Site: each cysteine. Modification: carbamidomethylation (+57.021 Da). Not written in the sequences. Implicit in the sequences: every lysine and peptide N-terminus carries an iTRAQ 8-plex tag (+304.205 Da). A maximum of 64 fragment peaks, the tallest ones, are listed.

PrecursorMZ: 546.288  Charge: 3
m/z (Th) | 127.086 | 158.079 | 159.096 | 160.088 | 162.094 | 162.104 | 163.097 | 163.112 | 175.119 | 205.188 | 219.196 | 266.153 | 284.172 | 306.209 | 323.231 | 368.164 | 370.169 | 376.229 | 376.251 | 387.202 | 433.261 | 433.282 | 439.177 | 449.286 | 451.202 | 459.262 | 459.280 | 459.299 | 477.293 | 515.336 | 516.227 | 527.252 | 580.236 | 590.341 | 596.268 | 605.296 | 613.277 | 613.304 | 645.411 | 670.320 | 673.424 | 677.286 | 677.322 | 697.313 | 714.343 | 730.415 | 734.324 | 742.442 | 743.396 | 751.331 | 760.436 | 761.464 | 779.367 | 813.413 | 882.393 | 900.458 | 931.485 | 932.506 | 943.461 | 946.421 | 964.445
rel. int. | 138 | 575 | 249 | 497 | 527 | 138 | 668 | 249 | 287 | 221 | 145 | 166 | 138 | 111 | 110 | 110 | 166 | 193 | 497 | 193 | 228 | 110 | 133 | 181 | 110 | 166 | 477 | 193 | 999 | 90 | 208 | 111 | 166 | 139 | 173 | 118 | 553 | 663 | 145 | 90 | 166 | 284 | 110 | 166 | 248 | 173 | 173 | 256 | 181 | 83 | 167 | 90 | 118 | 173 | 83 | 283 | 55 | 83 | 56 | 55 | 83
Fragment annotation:
175.119 → y1 +R
451.202 → y3 +M[Oxidation]E
580.236 → y4 +E
677.286 → y5 +P
964.445 → y8 +SVT
376.251 → b1 +A
477.293 → b2 +T
673.424 → b4 +PV
760.436 → b5 +S
387.202 → y3-CH4SO
714.343 → y6-CH4SO
813.413 → y7-CH4SO
946.421 → y8-H2O
459.280 → b2-H2O
742.442 → b5-H2O
Best candidate: ATPVSVTPEM[Oxidation]ER, 99%
Mods: oxidation on M10
Organism: Felis catus

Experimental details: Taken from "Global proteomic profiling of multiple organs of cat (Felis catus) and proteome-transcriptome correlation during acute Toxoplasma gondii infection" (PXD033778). The sample is from Felis catus. The sample: time: 7 days post-infection. Digest: trypsin. The instrument in this experiment was TripleTOF 5600.